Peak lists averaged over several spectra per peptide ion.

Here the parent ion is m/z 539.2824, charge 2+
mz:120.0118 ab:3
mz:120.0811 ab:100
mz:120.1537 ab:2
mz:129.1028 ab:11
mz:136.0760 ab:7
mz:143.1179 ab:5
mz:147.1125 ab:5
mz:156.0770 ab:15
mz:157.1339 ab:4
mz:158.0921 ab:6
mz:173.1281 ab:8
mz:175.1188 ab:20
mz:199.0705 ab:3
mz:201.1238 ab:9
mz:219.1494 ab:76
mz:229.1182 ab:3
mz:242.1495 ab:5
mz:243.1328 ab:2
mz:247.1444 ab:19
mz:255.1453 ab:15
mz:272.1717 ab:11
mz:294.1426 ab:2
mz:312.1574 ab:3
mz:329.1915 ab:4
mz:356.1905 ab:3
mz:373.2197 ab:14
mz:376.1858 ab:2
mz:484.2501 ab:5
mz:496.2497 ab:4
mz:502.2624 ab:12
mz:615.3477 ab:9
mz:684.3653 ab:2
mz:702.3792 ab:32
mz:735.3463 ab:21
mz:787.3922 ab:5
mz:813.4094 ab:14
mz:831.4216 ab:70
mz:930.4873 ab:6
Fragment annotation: immonium F (120.0811) | y1-NH3 (158.0921) | int(SL-CO) (173.1281) | y1 (175.1188) | int(SL) (201.1238) | a2 (219.1494) | int(VE) (229.1182) | int(LE) (243.1328) | b2 (247.1444) | y2-NH3 (255.1453) | y2 (272.1717) | y3-NH3 (356.1905) | y3 (373.2197) | b3 (376.1858) | y4-H2O (484.2501) | y4 (502.2624) | y5 (615.3477) | y6-H2O (684.3653) | y6 (702.3792) | y7-H2O (813.4094) | y7 (831.4216) | y8 (930.4873)
Sequence: FVESLETPR
Certainty: almost certain
From protein: 6-phosphogluconate dehydrogenase, decarboxylating (gnd, P00350)
Location: 60-68
Species: Escherichia coli
Order not shown by the fragments: none

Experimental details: The specimen is from Escherichia coli. Fragment ions were generated by HCD.